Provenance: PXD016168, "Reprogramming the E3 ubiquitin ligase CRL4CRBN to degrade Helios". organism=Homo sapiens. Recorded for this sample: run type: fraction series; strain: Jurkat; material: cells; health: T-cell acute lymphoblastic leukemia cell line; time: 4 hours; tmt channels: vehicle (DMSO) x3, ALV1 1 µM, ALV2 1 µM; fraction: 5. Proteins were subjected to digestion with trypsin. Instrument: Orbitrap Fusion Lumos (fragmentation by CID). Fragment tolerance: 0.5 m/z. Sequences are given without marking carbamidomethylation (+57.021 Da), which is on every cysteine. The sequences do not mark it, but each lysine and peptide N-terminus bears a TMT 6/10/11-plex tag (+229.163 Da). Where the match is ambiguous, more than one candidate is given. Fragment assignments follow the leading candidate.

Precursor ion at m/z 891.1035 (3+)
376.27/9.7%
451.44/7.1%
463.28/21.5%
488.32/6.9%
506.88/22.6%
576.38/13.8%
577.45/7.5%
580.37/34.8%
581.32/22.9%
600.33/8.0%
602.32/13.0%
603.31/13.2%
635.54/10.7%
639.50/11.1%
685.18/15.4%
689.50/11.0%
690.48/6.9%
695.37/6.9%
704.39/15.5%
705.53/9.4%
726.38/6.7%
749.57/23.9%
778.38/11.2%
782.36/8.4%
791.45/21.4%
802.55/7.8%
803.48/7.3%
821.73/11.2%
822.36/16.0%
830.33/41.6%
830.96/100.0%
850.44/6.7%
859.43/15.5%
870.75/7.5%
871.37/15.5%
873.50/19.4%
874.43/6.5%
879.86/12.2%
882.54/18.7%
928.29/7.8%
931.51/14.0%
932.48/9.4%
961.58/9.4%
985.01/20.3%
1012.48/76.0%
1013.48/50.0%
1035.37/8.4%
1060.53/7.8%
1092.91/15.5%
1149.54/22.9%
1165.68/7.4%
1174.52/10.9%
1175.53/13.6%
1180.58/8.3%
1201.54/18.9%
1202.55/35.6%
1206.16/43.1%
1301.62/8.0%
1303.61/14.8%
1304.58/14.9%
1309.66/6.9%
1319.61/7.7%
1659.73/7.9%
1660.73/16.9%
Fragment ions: 488.32 (y4); 506.88 (b8(2+)); 603.31 (y5); 635.54 (b10(2+)); 639.50 (b4); 685.18 (b11(2+)); 704.39 (y6); 726.38 (b5); 749.57 (b12(2+)); 782.36 (y13(2+)); 830.33 (y14(2+)); 871.37 (b14(2+)); 928.29 (b15(2+)); 931.51 (y8); 932.48 (y8 13C); 1012.48 (b8); 1013.48 (b8 13C); 1035.37 (b17(2+)); 1092.91 (b18(2+)); 1174.52 (y10); 1303.61 (y11); 1304.58 (y11 13C); 1659.73 (y14)
Peptide candidates: {"HANSSTGQPCVENENLTDLISR": "99%"}
Monoisotopic mass: 2670.2870 Da; Matched intensity: 39%; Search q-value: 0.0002; Source protein: Protein lin-9 homolog (LIN9, Q5TKA1); Residues: 445-466; Species: Homo sapiens; Measured neutral mass: 2670.289 Da